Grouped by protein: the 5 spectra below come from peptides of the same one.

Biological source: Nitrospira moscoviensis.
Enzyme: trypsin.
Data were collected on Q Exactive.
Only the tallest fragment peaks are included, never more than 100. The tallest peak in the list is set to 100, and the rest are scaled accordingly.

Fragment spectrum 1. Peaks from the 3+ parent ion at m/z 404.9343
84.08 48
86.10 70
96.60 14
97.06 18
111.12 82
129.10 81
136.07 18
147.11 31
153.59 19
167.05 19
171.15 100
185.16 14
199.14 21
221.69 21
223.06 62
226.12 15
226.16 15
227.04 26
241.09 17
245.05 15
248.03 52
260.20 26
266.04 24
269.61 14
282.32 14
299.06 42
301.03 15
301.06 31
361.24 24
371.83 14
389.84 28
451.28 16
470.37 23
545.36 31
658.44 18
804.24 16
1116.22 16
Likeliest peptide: VVLDKLLATLK (confident, 99%)
Annotated peaks:
m/z 84.08: imm(K-NH3)
m/z 86.10: imm(L/I)
m/z 129.10: y(1)-H2O
m/z 147.11: y(1)
m/z 171.15: a(2)
m/z 199.14: b(2)
m/z 260.20: y(2)
m/z 361.24: y(3)
m/z 451.28: y(8)^2
m/z 545.36: y(5)
m/z 658.44: y(6)

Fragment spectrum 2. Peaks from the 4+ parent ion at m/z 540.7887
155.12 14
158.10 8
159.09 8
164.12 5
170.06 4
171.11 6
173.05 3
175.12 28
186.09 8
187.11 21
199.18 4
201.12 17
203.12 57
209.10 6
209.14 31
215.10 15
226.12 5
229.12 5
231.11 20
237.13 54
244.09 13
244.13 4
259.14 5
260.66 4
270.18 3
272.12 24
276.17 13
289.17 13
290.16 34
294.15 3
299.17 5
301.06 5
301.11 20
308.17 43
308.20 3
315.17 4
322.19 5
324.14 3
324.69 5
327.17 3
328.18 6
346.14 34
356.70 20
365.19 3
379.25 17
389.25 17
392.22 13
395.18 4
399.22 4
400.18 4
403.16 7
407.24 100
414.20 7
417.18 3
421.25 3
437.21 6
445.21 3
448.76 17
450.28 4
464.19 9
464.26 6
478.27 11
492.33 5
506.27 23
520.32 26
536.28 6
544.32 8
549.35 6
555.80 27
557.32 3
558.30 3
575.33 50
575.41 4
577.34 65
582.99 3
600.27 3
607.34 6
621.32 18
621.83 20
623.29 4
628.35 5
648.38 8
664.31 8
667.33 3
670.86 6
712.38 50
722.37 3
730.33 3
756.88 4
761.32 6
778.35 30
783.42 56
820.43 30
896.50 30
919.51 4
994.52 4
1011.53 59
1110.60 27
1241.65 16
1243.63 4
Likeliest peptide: HVAVIGAGDVMVDIAHWLTR (confident, 99%)
Annotated peaks:
m/z 159.09: imm(W)
m/z 171.11: int. VA
m/z 173.05: int. GD
m/z 175.12: y(1)
m/z 186.09: int. GAG
m/z 187.11: int. DV-CO
m/z 201.12: int. DI-CO
m/z 203.12: int. VM-CO
m/z 209.10: int. AH
m/z 209.14: a(2)
m/z 215.10: int. DV
m/z 229.12: int. DI
m/z 231.11: int. VM
m/z 237.13: b(2)
m/z 244.09: int. AGD
m/z 259.14: y(2)-NH3
m/z 260.66: b(5)^2
m/z 270.18: int. VAV
m/z 272.12: int. GDV
m/z 276.17: y(2)
m/z 289.17: b(6)^2
m/z 290.16: b(3)-H2O
m/z 299.17: int. IGAG
m/z 301.11: int. GAGD
m/z 308.17: b(3)
m/z 322.19: int. IAH
m/z 324.14: int. HW
m/z 324.69: b(7)^2
m/z 328.18: int. VDI
m/z 346.14: int. DVM
m/z 356.70: y(5)^2
m/z 379.25: a(4)
m/z 389.25: y(3)
m/z 392.22: y(6)^2
m/z 395.18: int. AHW
m/z 399.22: int. VDIA
m/z 403.16: int. GDVM
m/z 407.24: b(4)
m/z 437.21: int. DIAH
m/z 445.21: int. DVMV
m/z 448.76: y(7)^2
m/z 492.33: a(5)
m/z 506.27: y(8)^2
m/z 520.32: b(5)
m/z 536.28: parent-H2O^4
m/z 549.35: a(6)
m/z 555.80: y(9)^2
m/z 557.32: y(4)-H2O
m/z 558.30: y(4)-NH3
m/z 575.33: y(4)
m/z 577.34: b(6)
m/z 621.32: y(10)^2
m/z 621.83: y(10)^2+i
m/z 648.38: b(7)
m/z 670.86: y(11)^2
m/z 712.38: y(5)
m/z 756.88: y(13)^2
m/z 783.42: y(6)
m/z 820.43: b(9)
m/z 896.50: y(7)
m/z 1011.53: y(8)
m/z 1110.60: y(9)
m/z 1241.65: y(10)

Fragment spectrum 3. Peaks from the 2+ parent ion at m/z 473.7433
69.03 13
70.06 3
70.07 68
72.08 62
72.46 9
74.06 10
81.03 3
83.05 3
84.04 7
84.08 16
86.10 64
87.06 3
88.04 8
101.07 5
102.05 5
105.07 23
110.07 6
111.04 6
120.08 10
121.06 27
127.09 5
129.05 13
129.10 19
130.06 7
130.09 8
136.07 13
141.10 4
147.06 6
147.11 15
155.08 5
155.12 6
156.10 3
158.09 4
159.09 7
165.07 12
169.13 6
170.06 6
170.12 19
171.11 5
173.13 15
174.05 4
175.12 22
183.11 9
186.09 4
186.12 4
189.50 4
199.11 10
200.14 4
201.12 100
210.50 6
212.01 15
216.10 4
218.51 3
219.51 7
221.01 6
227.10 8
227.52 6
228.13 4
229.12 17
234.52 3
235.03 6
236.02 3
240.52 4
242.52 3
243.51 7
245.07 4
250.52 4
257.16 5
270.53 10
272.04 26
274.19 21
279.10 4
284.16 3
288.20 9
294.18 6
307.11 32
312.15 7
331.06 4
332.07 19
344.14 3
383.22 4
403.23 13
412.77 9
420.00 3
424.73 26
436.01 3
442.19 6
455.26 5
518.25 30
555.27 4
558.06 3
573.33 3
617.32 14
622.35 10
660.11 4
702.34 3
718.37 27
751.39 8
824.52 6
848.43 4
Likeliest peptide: DLTVDEVR (confident, 99%)
Annotated peaks:
m/z 72.08: imm(V)
m/z 74.06: imm(T)
m/z 84.04: imm(E-H2O)
m/z 86.10: imm(L/I)
m/z 88.04: a(1)
m/z 102.05: imm(E)
m/z 158.09: y(1)-NH3
m/z 175.12: y(1)
m/z 201.12: a(2)
m/z 229.12: b(2)
m/z 257.16: y(2)-NH3
m/z 274.19: y(2)
m/z 312.15: b(3)-H2O
m/z 344.14: int. VDE
m/z 403.23: y(3)
m/z 518.25: y(4)
m/z 617.32: y(5)
m/z 718.37: y(6)

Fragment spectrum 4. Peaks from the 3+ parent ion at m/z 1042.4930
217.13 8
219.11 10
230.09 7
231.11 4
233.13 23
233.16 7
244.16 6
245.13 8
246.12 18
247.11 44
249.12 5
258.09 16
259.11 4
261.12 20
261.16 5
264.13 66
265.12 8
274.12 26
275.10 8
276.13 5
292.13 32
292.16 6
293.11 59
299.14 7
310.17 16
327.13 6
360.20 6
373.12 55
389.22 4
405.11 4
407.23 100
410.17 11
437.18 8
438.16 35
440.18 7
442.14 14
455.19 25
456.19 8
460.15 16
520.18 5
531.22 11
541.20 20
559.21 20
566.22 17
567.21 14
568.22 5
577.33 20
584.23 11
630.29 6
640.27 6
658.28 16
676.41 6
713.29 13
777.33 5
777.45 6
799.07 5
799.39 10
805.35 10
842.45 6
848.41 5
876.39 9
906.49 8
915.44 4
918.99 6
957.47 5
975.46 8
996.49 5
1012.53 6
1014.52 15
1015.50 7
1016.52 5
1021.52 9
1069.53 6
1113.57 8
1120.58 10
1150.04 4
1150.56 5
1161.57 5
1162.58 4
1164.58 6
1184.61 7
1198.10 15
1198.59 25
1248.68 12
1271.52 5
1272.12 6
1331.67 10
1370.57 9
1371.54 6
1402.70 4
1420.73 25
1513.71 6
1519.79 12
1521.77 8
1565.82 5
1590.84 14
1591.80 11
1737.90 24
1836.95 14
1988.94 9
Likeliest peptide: QYYEFPC(+57.02)DSVVFAVGDKVDETVGLPYK (confident, 99%)
Annotated peaks:
m/z 217.13: int. FP-CO
m/z 219.11: int. FA
m/z 230.09: int. PC(+57.02)-CO
m/z 233.13: int. PY-CO
m/z 245.13: int. FP
m/z 258.09: int. PC(+57.02)
m/z 261.12: int. PY
m/z 264.13: a(2)
m/z 265.12: int. YE-CO
m/z 274.12: b(2)-H2O
m/z 275.10: b(2)-NH3
m/z 292.13: b(2)
m/z 293.11: int. YE
m/z 299.14: int. YY-CO
m/z 310.17: y(2)
m/z 327.13: int. YY
m/z 373.12: int. PC(+57.02)D
m/z 389.22: y(3)-H2O
m/z 407.23: y(3)
m/z 437.18: b(3)-H2O
m/z 438.16: b(3)-NH3
m/z 440.18: int. YEF
m/z 455.19: b(3)
m/z 460.15: int. PC(+57.02)DS
m/z 520.18: int. FPC(+57.02)D
m/z 559.21: int. PC(+57.02)DSV
m/z 566.22: b(4)-H2O
m/z 567.21: b(4)-NH3
m/z 577.33: y(5)
m/z 584.23: b(4)
m/z 658.28: int. PC(+57.02)DSVV
m/z 676.41: y(6)
m/z 713.29: b(5)-H2O
m/z 777.45: y(7)
m/z 906.49: y(8)
m/z 918.99: y(17)^2
m/z 1021.52: y(9)
m/z 1120.58: y(10)
m/z 1198.10: y(22)^2
m/z 1198.59: y(22)^2+i
m/z 1248.68: y(11)
m/z 1370.57: b(11)-H2O
m/z 1371.54: b(11)-NH3
m/z 1420.73: y(13)
m/z 1519.79: y(14)
m/z 1590.84: y(15)
m/z 1737.90: y(16)
m/z 1836.95: y(17)

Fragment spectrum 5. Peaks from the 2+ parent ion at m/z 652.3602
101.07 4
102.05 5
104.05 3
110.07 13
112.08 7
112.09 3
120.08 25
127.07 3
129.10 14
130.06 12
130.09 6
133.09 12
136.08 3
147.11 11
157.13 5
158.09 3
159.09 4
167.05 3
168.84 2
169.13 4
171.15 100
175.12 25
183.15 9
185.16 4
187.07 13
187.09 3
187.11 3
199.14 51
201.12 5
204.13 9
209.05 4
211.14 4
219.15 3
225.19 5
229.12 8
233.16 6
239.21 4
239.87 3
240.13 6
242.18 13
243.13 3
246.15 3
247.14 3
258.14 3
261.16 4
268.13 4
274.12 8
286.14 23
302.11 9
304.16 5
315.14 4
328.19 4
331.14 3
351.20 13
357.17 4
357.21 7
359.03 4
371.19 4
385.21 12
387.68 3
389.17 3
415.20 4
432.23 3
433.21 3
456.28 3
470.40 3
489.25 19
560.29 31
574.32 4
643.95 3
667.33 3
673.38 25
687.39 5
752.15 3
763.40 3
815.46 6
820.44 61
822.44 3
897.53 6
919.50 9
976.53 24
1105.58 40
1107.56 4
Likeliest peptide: VVEGVFLAGWAR (confident, 99%)
Annotated peaks:
m/z 102.05: imm(E)
m/z 112.09: imm(R-NH3)
m/z 120.08: imm(F)
m/z 158.09: y(1)-NH3
m/z 159.09: imm(W)
m/z 171.15: a(2)
m/z 175.12: y(1)
m/z 187.07: int. EG
m/z 199.14: b(2)
m/z 201.12: int. VE-CO
m/z 219.15: int. VF-CO
m/z 229.12: int. VE
m/z 233.16: int. FL-CO
m/z 246.15: y(2)
m/z 247.14: int. VF
m/z 261.16: int. FL
m/z 268.13: int. VEG-H2O
m/z 286.14: int. VEG
m/z 304.16: int. GVF
m/z 315.14: int. AGW
m/z 328.19: b(3)
m/z 357.21: a(4)
m/z 385.21: b(4)
m/z 415.20: y(3)-NH3
m/z 432.23: y(3)
m/z 433.21: int. EGVF
m/z 489.25: y(4)
m/z 560.29: y(5)
m/z 673.38: y(6)
m/z 815.46: b(8)
m/z 820.44: y(7)
m/z 976.53: y(9)
m/z 1105.58: y(10)

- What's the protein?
  Putative Ferredoxin-NADP(+) reductase (NITMOv2_2087, A0A0K2GCC5).

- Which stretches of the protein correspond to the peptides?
  DLTVDEVR (86-93), HVAVIGAGDVMVDIAHWLTR (148-167), QYYEFPCDSVVFAVGDKVDETVGLPYK (288-314), VVEGVFLAGWAR (344-355), VVLDKLLATLK (391-401).

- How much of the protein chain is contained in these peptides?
  The peptides cover 78 of the 450 residues, i.e. 17%.